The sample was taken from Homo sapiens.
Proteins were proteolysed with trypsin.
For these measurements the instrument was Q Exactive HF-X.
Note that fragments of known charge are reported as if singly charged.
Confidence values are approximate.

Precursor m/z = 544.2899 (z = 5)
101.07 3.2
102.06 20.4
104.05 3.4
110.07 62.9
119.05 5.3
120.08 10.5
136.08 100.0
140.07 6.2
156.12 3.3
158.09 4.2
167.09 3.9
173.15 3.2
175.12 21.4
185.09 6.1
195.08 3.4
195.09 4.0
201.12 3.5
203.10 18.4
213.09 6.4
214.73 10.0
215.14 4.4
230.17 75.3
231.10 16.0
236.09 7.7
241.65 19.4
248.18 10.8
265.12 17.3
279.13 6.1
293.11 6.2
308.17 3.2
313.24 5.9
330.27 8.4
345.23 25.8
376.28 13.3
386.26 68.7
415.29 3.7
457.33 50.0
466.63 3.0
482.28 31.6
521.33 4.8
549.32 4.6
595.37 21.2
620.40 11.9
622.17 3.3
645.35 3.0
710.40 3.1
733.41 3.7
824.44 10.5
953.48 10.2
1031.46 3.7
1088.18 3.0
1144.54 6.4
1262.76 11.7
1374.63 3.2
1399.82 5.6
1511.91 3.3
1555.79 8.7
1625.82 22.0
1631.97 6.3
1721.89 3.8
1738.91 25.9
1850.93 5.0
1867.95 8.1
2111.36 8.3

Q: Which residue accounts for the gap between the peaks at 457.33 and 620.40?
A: The gap is 163.07, which matches tyrosine (Y), residue mass 163.06.

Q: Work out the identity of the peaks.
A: 175.12 is y1+ +R, 345.23 is y3+ +GL, 482.28 is y4+ +H, 241.65 is y4++, 595.37 is y5+ +I, 710.40 is y6+ +D, 824.44 is y7+ +N, 953.48 is y8+ +E, 1625.82 is y14+, 1738.91 is y15+ +L, 1867.95 is y16+ +E, 457.33 is b2+ +VK[+229.1629], 620.40 is b3+ +Y, 158.09 is y1-NH3+, 1721.89 is y15-NH3+, 1850.93 is y16-NH3+, 167.09 is internal HG-CO, 195.09 is internal HG, 203.10 is internal ET-CO, 213.09 is internal ET-H2O, 231.10 is internal ET, 265.12 is internal YE-CO, 293.11 is internal YE, 308.17 is internal IHG, 521.33 is internal K[+229.1629]Y, 101.07 is Q immonium, 102.06 is E immonium, 104.05 is M immonium, 110.07 is H immonium, 136.08 is Y immonium, 230.17 is tag ion

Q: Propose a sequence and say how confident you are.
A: VK[+229.1629]YETELAMRQSVENDIHGLR
Confidence: very strong, 99%

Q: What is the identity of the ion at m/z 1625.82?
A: m/z 1625.82 represents y14+, namely the last 14 residues (AMRQSVENDIHGLR), charge 1+.

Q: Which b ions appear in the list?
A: b2 and b3.

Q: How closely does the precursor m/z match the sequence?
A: The error is -1.4 ppm, given a calculated m/z of 544.2907.